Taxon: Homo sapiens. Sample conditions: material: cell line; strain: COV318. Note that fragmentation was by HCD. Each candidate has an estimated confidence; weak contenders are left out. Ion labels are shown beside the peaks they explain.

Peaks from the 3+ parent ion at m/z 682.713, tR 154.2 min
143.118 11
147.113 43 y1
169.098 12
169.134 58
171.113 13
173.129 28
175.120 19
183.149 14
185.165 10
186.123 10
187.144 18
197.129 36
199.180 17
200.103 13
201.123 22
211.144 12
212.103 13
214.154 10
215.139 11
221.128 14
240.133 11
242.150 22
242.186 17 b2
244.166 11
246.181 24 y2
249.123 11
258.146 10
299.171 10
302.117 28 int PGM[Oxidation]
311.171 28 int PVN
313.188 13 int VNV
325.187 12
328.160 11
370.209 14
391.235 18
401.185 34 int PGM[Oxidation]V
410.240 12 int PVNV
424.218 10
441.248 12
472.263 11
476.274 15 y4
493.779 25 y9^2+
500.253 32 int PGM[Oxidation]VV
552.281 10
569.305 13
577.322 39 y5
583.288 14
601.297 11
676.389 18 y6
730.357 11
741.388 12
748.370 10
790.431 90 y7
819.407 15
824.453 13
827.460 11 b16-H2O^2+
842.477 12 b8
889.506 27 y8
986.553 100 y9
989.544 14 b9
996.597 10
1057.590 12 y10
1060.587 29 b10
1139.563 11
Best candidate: LKPGM[Oxidation]VVTFAPVNVTTEVK
Chance of being right: 99%
PTMs: oxidation on M5; Share of listed intensity explained: 50%